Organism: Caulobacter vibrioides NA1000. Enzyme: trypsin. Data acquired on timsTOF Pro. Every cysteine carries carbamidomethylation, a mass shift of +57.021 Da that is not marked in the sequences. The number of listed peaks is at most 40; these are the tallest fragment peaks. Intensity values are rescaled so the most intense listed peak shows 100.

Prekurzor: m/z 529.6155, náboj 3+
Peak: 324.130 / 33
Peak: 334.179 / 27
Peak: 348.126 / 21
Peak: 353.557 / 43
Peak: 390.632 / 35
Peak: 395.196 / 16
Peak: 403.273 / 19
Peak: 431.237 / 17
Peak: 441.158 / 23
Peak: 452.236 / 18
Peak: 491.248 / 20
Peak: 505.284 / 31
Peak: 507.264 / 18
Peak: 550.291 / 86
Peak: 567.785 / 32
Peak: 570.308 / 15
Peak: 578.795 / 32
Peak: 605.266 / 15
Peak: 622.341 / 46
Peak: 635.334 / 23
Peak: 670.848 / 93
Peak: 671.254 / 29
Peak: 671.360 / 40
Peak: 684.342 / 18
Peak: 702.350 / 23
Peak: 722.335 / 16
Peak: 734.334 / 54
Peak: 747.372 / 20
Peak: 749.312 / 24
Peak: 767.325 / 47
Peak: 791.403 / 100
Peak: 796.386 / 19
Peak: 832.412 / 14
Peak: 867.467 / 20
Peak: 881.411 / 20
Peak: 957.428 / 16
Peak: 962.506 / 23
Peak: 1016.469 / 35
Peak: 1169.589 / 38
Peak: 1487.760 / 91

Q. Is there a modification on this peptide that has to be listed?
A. No, none.

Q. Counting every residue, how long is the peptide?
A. The peptide is 15 residues long.

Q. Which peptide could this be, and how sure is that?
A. VFALEHVAQTTASGR
How sure: 99%

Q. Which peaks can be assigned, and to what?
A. 491.248 y_5, 791.403 y_8, 578.795 y_11²⁺, 635.334 y_12²⁺, 670.848 y_13²⁺, 1487.760 y_14, 867.467 b_8, 702.350 y_7-H2O

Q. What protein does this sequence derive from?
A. RHH DNA-binding protein (CCNA_01597, A0A0H3C8C6), residues 61 to 75.

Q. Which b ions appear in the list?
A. b8.

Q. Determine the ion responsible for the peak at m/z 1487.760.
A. That peak, m/z 1487.760, is y_14: the last 14 residues (FALEHVAQTTASGR), charge 1+.

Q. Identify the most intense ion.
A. m/z 791.403 = y_8; the last 8 residues (AQTTASGR), charge 1+.